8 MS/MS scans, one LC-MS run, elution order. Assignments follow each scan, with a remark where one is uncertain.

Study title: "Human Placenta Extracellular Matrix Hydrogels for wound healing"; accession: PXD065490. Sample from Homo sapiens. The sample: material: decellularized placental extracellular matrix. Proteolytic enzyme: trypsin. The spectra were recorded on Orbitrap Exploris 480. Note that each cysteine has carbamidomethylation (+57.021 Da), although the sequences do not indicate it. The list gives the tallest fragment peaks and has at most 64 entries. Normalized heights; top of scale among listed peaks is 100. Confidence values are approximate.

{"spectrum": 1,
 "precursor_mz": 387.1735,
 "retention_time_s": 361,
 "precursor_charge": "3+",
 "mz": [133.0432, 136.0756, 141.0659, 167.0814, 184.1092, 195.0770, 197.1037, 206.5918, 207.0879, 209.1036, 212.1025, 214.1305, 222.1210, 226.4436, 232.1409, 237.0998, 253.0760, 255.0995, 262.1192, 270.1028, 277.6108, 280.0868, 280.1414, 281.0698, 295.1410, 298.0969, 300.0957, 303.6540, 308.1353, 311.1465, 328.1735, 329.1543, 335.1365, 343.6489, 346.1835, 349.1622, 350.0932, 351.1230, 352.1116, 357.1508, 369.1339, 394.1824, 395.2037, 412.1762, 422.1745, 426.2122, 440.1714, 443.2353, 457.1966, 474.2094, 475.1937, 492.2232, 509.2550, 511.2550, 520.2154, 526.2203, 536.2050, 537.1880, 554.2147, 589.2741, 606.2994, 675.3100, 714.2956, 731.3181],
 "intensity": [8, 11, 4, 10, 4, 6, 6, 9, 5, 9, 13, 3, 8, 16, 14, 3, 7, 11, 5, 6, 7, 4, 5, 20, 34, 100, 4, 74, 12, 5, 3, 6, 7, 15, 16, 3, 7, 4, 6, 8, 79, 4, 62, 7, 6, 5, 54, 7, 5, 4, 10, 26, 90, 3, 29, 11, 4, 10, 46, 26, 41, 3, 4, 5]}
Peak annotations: 395.2037 (y3 +GRY), 606.2994 (y5 +PN), 303.6540 (y5^2+), 298.0969 (b2 +CH), 369.1339 (b3 +A), 440.1714 (b4 +A), 554.2147 (b5 +N), 277.6108 (b5^2+), 492.2232 (y4-17), 589.2741 (y5-17), 295.1410 (y5-17^2+), 280.0868 (b2-18), 351.1230 (b3-18), 536.2050 (b5-18), 537.1880 (b5-17), 133.0432 (a1), 270.1028 (a2), 412.1762 (a4), 526.2203 (a5), 184.1092 (int(NP-28)), 209.1036 (int(HA)), 212.1025 (int(NP)), 214.1305 (int(GR)), 280.1414 (int(HAA)), 328.1735 (int(NGR)), 394.1824 (int(HAAN)), 136.0756 (Y immonium)
Sequence: CHAANPNGRY - very high
Modified residues: only the fixed ones | Molecular formula: C47H70N18O15S | Theoretical neutral mass: 1158.4989 Da | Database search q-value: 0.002 | Precursor neutral mass: 1158.499 Da

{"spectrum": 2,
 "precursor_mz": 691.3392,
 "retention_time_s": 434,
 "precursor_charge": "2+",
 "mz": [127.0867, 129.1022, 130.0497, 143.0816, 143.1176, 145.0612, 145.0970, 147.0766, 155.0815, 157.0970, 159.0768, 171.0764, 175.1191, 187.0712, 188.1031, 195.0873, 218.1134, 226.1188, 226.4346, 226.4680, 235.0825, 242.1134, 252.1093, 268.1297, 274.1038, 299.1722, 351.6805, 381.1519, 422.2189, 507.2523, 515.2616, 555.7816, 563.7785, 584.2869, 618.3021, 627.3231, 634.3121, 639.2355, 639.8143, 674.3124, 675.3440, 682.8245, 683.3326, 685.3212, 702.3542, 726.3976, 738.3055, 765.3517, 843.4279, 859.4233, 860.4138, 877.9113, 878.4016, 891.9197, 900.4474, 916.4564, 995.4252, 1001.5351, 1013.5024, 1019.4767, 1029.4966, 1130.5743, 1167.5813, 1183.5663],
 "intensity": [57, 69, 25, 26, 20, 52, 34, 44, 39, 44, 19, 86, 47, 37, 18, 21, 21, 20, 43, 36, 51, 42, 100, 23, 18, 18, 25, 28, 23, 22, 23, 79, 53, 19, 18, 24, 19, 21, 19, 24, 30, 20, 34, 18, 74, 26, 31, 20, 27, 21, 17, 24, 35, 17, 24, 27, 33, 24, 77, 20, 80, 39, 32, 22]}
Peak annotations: 147.0766 (y1 +Q), 218.1134 (y2 +A), 1001.5351 (y9), 1130.5743 (y10 +E), 634.3121 (y11^2+ +H), 252.1093 (b2 +NH), 381.1519 (b3 +E), 639.2355 (b5 +EE), 738.3055 (b6 +V), 618.3021 (b11^2+), 130.0497 (y1-17), 235.0825 (b2-17), 1019.4767 (b9-17), 682.8245 (p-17^2+), 299.1722 (int(GLQ)), 683.3326 (p-17^2+ 13C)
Sequence: NHEEEVKGLQAQ - very high
Modified residues: none | Molecular formula: C57H92N18O22 | Theoretical neutral mass: 1380.6634 Da | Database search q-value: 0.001 | Precursor neutral mass: 1380.664 Da

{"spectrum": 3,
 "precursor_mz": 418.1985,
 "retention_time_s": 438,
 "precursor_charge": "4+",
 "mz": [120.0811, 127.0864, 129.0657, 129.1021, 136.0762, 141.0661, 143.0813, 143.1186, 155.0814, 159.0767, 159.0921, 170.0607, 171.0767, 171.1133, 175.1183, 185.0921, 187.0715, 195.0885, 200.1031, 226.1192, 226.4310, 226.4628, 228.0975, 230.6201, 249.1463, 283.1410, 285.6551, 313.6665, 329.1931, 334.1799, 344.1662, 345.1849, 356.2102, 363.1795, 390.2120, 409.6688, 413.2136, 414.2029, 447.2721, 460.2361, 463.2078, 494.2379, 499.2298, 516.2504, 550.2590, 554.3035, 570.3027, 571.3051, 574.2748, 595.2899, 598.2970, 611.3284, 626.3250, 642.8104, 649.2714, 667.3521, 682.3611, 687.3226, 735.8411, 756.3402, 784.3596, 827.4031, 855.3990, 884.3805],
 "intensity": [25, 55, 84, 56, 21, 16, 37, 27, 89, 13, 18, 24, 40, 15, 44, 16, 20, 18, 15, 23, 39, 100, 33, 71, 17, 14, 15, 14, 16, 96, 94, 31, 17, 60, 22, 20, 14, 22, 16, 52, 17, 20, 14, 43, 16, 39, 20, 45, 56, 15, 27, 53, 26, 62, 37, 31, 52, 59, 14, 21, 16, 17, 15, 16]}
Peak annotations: 175.1183 (y1 +R), 363.1795 (y3 +GM), 460.2361 (y4 +P), 230.6201 (y4^2+), 574.2748 (y6 +GG), 687.3226 (y7 +P[+15.9949]), 344.1662 (y7^2+), 642.8104 (y13^2+), 735.8411 (y15^2+ +GE), 129.0657 (b2 +GA), 200.1031 (b3 +A), 884.3805 (b10), 228.0975 (int(P[+15.9949]GG)), 598.2970 (int(P[+15.9949]GRDGV))
Sequence: GAAGEP[+15.9949]GRDGVP[+15.9949]GGPGMR - moderate
Precursor neutral mass: 1668.765 Da

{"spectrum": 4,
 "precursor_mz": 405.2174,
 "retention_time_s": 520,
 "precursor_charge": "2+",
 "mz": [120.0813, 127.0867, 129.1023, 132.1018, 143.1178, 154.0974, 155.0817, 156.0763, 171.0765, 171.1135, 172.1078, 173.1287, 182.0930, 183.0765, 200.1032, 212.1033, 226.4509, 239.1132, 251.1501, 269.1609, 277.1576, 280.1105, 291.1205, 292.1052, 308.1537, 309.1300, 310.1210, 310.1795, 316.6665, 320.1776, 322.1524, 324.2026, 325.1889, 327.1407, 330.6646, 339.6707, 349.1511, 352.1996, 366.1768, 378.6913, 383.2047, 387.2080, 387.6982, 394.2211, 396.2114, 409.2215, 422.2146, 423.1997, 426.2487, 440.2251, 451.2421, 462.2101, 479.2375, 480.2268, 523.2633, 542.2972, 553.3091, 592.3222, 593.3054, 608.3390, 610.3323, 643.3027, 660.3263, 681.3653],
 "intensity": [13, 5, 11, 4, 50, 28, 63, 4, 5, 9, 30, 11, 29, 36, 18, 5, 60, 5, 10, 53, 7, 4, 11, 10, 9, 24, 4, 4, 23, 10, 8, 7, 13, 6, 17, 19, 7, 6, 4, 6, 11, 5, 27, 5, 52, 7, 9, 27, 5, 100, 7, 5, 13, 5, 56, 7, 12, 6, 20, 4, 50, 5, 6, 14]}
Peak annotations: 132.1018 (y1 +L), 269.1609 (y2 +H), 383.2047 (y3 +N), 440.2251 (y4 +G), 553.3091 (y5 +L), 277.1576 (y5^2+), 610.3323 (y6 +G), 681.3653 (y7 +A), 200.1032 (b2 +QA), 339.6707 (b7^2+), 251.1501 (y2-18), 366.1768 (y3-17), 422.2146 (y4-18), 423.1997 (y4-17), 212.1033 (y4-17^2+), 593.3054 (y6-17), 182.0930 (b2-18), 183.0765 (b2-17), 239.1132 (b3-18), 352.1996 (b4-18), 409.2215 (b5-18), 523.2633 (b6-18), 660.3263 (b7-18), 330.6646 (b7-18^2+), 172.1078 (a2), 396.2114 (p-18^2+), 143.1178 (int(GL-28)), 171.1135 (int(GL)), 309.1300 (int(GNH))
Sequence: QAGLGNHL - very high
Modified residues: none | Molecular formula: C34H56N12O11 | Theoretical neutral mass: 808.4192 Da | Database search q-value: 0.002 | Precursor neutral mass: 808.420 Da

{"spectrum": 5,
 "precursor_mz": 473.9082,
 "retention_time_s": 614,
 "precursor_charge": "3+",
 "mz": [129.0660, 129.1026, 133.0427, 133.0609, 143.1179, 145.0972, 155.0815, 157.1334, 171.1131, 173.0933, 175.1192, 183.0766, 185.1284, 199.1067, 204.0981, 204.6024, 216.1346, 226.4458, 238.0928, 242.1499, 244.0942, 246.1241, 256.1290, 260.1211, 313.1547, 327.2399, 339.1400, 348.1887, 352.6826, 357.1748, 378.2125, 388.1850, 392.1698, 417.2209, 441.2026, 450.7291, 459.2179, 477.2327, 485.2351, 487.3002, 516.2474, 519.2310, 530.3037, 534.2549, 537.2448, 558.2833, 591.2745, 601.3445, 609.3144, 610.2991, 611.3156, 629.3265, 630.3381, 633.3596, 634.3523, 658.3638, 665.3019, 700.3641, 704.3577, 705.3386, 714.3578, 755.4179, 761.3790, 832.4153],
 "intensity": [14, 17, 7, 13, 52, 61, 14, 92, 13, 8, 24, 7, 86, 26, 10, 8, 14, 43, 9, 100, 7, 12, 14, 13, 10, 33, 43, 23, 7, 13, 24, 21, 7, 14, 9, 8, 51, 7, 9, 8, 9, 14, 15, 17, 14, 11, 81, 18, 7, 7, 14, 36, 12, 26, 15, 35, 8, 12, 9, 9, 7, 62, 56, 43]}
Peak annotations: 175.1192 (y1 +R), 417.2209 (y3 +NQ), 530.3037 (y4 +L), 601.3445 (y5 +A), 658.3638 (y6 +G), 755.4179 (y7 +P), 378.2125 (y7^2+), 238.0928 (b2 +[+43.0058]-GH), 339.1400 (b3 +T), 537.2448 (b5 +PT), 665.3019 (b6 +Q), 519.2310 (b5-18), 260.1211 (b5-18^2+)
Sequence: [+43.0058]-GHTPTQPGALNQR - high
Modified residues: carbamylation on the N-terminus | Molecular formula: C58H94N22O20 | Theoretical neutral mass: 1418.7015 Da | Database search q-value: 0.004 | Precursor neutral mass: 1418.703 Da

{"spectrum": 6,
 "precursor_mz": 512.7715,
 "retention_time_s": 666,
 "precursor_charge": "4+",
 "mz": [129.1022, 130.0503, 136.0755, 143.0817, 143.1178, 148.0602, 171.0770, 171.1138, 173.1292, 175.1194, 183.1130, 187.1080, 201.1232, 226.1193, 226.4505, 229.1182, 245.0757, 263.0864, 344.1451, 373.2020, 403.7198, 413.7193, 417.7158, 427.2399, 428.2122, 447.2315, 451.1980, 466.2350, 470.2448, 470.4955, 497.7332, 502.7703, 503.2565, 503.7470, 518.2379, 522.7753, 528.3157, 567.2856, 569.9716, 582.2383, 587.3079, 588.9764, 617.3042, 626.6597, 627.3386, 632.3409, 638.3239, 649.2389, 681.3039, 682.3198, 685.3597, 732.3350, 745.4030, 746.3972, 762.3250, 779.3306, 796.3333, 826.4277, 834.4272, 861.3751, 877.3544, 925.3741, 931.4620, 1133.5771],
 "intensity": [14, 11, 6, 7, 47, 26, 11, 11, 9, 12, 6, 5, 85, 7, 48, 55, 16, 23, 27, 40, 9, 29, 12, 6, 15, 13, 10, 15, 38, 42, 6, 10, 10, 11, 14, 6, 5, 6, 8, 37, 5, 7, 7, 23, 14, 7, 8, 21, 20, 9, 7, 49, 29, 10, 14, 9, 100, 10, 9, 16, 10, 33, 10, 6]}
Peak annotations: 175.1194 (y1 +R), 447.2315 (y4 +QGS), 632.3409 (y6 +GK), 745.4030 (y7 +P[+15.9949]), 373.2020 (y7^2+), 931.4620 (y9 +GE), 466.2350 (y9^2+), 522.7753 (y10^2+ +L), 569.9716 (y17^3+), 588.9764 (y18^3+ +G), 626.6597 (y19^3+ +P[+15.9949]), 470.2448 (y19^4+), 171.1138 (b2 +GL), 502.7703 (b11^2+), 143.1178 (a2), 470.4955 (y19^4+ 13C)
Sequence: GLP[+15.9949]GPRGPQGALGEP[+15.9949]GKQGSR - very low
Precursor neutral mass: 2047.057 Da

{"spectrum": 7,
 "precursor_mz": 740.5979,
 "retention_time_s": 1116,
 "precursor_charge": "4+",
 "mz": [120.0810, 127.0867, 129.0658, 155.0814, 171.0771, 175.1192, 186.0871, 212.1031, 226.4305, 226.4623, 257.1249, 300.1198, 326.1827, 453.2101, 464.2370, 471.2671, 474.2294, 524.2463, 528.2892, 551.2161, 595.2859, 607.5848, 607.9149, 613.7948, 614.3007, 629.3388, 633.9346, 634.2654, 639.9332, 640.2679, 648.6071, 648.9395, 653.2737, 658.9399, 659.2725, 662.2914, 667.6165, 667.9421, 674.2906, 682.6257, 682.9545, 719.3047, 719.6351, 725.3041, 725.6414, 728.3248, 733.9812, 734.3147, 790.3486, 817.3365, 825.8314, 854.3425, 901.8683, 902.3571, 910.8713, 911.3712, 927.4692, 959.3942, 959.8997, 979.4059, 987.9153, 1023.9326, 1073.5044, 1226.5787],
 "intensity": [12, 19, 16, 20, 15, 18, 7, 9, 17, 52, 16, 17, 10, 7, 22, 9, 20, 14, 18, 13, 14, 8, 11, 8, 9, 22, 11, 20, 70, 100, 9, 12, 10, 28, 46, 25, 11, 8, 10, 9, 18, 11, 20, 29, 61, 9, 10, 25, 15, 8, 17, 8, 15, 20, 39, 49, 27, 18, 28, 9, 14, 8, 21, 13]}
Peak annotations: 175.1192 (y1 +R), 471.2671 (y5), 528.2892 (y6 +G), 629.3388 (y7 +T), 927.4692 (y10 +P[+15.9949]GQ), 464.2370 (y10^2+), 1226.5787 (y13 +P[+15.9949]GE), 613.7948 (y13^2+), 155.0814 (b2 +GP), 524.2463 (b7), 595.2859 (b8 +A), 127.0867 (a2), 120.0810 (F immonium), 614.3007 (y13^2+ 13C)
Sequence: GPP[+15.9949]GAAGAP[+15.9949]GPQGFQGPAGEP[+15.9949]GEP[+15.9949]GQTGPAGAR - very low
Precursor neutral mass: 2958.362 Da

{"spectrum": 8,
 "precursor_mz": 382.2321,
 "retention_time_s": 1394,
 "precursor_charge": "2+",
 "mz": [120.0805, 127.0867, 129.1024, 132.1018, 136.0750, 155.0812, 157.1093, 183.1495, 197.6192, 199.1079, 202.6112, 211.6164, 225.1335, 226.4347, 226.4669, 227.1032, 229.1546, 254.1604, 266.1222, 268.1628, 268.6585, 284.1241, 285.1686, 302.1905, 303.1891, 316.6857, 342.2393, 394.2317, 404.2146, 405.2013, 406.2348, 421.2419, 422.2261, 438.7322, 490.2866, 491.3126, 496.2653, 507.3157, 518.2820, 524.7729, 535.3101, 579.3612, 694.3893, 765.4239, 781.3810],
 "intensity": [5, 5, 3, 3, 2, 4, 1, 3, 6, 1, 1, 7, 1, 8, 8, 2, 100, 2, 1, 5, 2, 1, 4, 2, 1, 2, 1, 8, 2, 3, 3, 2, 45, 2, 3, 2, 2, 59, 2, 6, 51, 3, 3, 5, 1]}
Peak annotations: 132.1018 (y1 +L), 229.1546 (y2 +P), 342.2393 (y3 +L), 422.2261 (b4), 211.6164 (b4^2+), 535.3101 (b5 +L), 316.6857 (b6^2+ +P), 404.2146 (b4-18), 405.2013 (b4-17), 202.6112 (b4-18^2+), 518.2820 (b5-17), 394.2317 (a4), 507.3157 (a5)
Sequence: ARHGLPL - high
Modified residues: none | Molecular formula: C34H58N12O8 | Theoretical neutral mass: 762.4501 Da | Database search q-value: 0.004 | Precursor neutral mass: 762.450 Da